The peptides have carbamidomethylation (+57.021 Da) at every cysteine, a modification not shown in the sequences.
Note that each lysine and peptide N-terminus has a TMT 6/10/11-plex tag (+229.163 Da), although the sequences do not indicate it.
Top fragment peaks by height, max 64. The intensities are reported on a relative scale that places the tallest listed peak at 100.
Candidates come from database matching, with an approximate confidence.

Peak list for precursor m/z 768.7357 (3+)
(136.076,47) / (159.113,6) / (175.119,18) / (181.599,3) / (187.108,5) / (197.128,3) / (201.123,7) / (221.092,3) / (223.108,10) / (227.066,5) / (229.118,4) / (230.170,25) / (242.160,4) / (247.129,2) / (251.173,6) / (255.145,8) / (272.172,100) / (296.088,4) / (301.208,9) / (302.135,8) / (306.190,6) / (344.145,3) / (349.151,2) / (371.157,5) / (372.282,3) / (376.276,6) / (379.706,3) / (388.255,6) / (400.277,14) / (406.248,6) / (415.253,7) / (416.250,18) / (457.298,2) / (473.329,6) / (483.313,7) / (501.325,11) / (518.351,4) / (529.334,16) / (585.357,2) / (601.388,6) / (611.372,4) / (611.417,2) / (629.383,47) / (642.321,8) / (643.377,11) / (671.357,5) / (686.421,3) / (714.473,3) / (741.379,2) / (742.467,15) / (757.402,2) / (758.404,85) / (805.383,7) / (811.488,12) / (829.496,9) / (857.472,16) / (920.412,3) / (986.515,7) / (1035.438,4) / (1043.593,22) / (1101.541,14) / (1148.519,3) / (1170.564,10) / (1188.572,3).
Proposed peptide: AVTQISVDLIDDYPASDPR
P(correct): 0.99
Molecular formula: C98[13C]4H163N24[15N]O35
Error: +0.2 ppm
Explained intensity: 60%
Bonds covered: 14 of 18
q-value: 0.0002
Assigned peaks:
ion	m/z
immonium Y	136.08
internal-SV-28	159.11
y1	175.12
internal-SV	187.11
internal-VT	201.12
internal-DL	229.12
intact tag	230.17
y2-17	255.15
y2	272.17
b1	301.21
internal-SVD	302.14
internal-IDD	344.15
internal-PASD	371.16
a2	372.28
b2	400.28
a3	473.33
b3-18	483.31
b3	501.33
a4	601.39
b4-18	611.37
b4	629.38
y6	642.32
a5	714.47
b5	742.47
y7	805.38
b6-18	811.49
b6	829.50
y8	920.41
y9	1035.44
b8	1043.59
y10	1148.52

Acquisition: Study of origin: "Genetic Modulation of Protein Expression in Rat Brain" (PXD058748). Sampled organism(s): Rattus norvegicus. Sample conditions: material: whole brain. Proteolysis: trypsin. Instrument: Orbitrap Fusion (fragmentation by HCD).